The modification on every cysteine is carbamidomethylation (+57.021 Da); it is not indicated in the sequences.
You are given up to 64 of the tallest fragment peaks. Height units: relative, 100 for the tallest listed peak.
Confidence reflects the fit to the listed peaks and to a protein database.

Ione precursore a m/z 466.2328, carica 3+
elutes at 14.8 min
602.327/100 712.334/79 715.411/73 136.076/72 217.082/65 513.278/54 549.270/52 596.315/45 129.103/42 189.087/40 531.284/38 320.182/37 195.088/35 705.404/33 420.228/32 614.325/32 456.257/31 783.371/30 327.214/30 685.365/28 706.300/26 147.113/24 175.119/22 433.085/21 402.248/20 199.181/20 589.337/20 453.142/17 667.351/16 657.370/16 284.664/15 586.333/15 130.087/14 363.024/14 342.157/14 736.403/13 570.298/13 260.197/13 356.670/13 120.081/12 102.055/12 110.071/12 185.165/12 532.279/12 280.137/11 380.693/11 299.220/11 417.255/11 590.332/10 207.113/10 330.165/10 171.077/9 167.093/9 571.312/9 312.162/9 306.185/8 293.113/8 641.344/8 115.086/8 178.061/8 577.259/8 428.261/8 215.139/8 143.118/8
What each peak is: 147.113 = y1+, 260.197 = y2+, 420.228 = y3+, 549.270 = y4+, 712.334 = y5+, 356.670 = y5++, 783.371 = y6+, 327.214 = b3+, 456.257 = b4+, 513.278 = b5+, 614.325 = b6+, 685.365 = b7+, 129.103 = y1-H2O+, 130.087 = y1-NH3+, 596.315 = b6-H2O+, 667.351 = b7-H2O+, 299.220 = a3+, 428.261 = a4+, 586.333 = a6+, 657.370 = a7+, 453.142 = YEC internal, 102.055 = imm E, 136.076 = imm Y
Interpretation: RAVEGTAYECLK (confidence 99%)
Formula: C59H97N17O20S
Monoisotopic mass: 1395.6816 Da
Error: -3.6 ppm
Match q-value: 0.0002
From protein: Large ribosomal subunit protein uL10 (rplJ, Q9KV32)
Residues: 62-73
Protein's organism: Vibrio cholerae
Observed mass: 1395.677 Da
Order taken from the database: R1-V3

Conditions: The sample was prepared from Vibrio cholerae O1 biovar El Tor str. N16961. For digestion, trypsin was used. For these measurements the instrument was Orbitrap Fusion Lumos.